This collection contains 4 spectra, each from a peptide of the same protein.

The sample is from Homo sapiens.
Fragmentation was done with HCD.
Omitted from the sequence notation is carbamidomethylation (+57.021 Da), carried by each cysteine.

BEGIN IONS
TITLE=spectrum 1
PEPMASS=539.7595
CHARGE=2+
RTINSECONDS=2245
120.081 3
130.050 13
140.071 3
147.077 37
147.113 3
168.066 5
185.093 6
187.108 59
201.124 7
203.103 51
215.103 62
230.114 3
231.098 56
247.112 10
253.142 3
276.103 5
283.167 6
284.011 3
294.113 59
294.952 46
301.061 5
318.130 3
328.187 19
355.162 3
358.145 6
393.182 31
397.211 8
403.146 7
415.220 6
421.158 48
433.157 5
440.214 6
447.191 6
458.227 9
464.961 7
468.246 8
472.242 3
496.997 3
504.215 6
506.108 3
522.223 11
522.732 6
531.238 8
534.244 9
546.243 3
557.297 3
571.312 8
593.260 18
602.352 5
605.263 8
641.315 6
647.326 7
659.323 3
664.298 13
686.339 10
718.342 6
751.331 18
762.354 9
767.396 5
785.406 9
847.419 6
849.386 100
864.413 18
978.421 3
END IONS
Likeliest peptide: DVLSAAEVM[Oxidation]Q
Match confidence: 0.99
Matched peaks:
ion	m/z
y1	147.077
y2	294.113
y3	393.182
y4	522.223
y5	593.260
y6	664.298
y7	751.331
y8	864.413
b2	215.103
b3	328.187
b4	415.220
b6	557.297
b7	686.339
b8	785.406
y1-NH3	130.050
y2-CH4SO	230.114
y2-H2O	276.103
y4-CH4SO	458.227
y4-H2O	504.215
b4-H2O	397.211
b5-H2O	468.246
b8-H2O	767.396
a2	187.108
internal-LS	201.124
internal-VM[Oxidation]	247.112
internal-AEVM[Oxidation]	447.191

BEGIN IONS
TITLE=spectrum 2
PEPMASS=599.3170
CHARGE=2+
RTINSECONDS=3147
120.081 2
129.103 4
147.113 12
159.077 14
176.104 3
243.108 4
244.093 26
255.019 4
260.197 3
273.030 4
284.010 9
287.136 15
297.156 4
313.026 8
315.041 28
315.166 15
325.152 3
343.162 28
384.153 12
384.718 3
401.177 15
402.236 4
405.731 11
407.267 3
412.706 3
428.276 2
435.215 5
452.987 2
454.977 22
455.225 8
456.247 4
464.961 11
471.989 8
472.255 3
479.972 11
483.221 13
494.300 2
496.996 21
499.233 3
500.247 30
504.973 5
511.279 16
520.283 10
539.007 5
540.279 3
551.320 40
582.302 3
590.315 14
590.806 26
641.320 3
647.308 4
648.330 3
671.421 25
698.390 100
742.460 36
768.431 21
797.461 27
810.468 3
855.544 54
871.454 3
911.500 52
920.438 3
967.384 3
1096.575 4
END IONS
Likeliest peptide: TGQNVFGSFLK
Match confidence: 0.99
Matched peaks:
ion	m/z
y1	147.113
y2	260.197
y3	407.267
y4	494.300
y5	551.320
y6	698.390
y7	797.461
y8	911.500
y9 2+	520.283
y10	1096.575
b2	159.077
b3	287.136
b4	401.177
b5	500.247
b6	647.308
y1-H2O	129.103
y9-H2O 2+	511.279
y10-NH3 2+	540.279
b4-NH3	384.153
b5-NH3	483.221
b9-H2O	920.438
a5	472.255
p-H2O 2+	590.315
p-NH3 2+	590.806
internal-QN	243.108
immonium F	120.081

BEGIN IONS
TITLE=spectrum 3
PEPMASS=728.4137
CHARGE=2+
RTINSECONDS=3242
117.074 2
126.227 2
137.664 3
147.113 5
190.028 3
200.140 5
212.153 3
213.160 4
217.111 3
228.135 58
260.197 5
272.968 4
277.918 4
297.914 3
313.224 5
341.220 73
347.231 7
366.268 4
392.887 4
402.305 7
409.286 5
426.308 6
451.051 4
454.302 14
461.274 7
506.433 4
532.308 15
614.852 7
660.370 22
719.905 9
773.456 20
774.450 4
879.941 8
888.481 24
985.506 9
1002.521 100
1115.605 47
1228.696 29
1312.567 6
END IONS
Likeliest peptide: LNLLNDLQANSLK
Match confidence: 0.99
Matched peaks:
ion	m/z
y1	147.113
y2	260.197
y3	347.231
y4	461.274
y5	532.308
y6	660.370
y7	773.456
y8	888.481
y9	1002.521
y10	1115.605
y11	1228.696
y11 2+	614.852
b2	228.135
b3	341.220
b4	454.302
y9-NH3	985.506
a2	200.140
a3	313.224
a4	426.308
p-NH3 2+	719.905

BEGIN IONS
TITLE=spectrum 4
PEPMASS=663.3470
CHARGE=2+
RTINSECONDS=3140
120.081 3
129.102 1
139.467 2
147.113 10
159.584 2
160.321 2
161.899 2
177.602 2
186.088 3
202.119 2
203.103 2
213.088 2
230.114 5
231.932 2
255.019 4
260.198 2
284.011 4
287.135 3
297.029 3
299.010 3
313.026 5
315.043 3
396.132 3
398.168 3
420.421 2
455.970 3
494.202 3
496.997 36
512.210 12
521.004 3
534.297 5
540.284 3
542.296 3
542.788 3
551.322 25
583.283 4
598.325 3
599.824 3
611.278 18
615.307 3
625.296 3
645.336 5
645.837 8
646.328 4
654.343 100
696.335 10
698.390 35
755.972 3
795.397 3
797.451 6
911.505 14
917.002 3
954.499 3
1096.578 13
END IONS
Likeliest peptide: QTGQNVFGSFLK
Match confidence: 0.99
Matched peaks:
ion	m/z
y1	147.113
y2	260.198
y5	551.322
y6	698.390
y7	797.451
y8	911.505
y10	1096.578
b2	230.114
b3	287.135
y1-H2O	129.102
y5-NH3	534.297
y10-NH3 2+	540.284
b2-NH3	213.088
b4-NH3	398.168
b5-NH3	512.210
b6-NH3	611.278
a2	202.119
p-H2O 2+	654.343
internal-GQ	186.088
immonium F	120.081

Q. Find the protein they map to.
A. Regulator of G-protein signaling 1 (RGS1, Q08116).

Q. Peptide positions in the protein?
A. DVLSAAEVMQ (72-81), QTGQNVFGSFLK (93-104), TGQNVFGSFLK (94-104), LNLLNDLQANSLK (197-209).

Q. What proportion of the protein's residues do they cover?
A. Out of 209 residues, 35; that is 17%.